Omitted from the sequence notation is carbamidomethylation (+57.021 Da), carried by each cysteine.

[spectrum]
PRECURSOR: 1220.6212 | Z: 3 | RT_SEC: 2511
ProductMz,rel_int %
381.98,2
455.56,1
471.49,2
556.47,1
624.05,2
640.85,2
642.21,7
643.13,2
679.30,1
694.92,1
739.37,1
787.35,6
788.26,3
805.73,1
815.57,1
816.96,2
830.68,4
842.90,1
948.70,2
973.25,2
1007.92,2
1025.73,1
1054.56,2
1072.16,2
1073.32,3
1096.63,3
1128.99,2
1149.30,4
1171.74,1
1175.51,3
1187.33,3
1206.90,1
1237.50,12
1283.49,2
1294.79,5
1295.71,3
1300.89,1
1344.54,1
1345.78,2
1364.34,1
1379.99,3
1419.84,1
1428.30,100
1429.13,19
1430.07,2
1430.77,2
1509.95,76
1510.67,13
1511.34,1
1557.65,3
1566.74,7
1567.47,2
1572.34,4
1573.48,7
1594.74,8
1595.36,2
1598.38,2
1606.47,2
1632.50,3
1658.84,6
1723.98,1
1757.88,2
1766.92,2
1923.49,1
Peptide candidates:
* LTEQGIYPAVDPLASSSSALSPEIVGDEHYDVATK (confidence 90%)
Theoretical neutral mass: 3658.7890 Da | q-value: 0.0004 | Protein match: ATP synthase subunit beta (atpD, A0A2T5IN88) | Residues: 337-371 | Measured neutral mass: 3658.842 Da | Residues whose order the peaks leave open: L1-E3, G5-I6, P12-A14, S15-K35
Assigned peaks:
m/z 1428.30: y28++
m/z 1509.95: y29++
m/z 1237.50: y24++
m/z 1594.74: y31++
m/z 642.21: b6
m/z 1658.84: y32++
m/z 1294.79: y25++
m/z 1379.99: y27++
m/z 1187.33: b11
m/z 1096.63: y21++
m/z 973.25: b9
m/z 643.13: b6 isotope
m/z 624.05: b6-H2O

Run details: Origin (species): Trichococcus patagoniensis. The sample: strain: DSM 18806T; material: cells; treatment: growth at 30 °C; extract: French press lysate, in-gel tryptic digest; fraction: gel slice b. Proteins were digested with trypsin. The fragmentation method was CID, and the measurements were made on LTQ Orbitrap. Fragment tolerance: 0.5 m/z.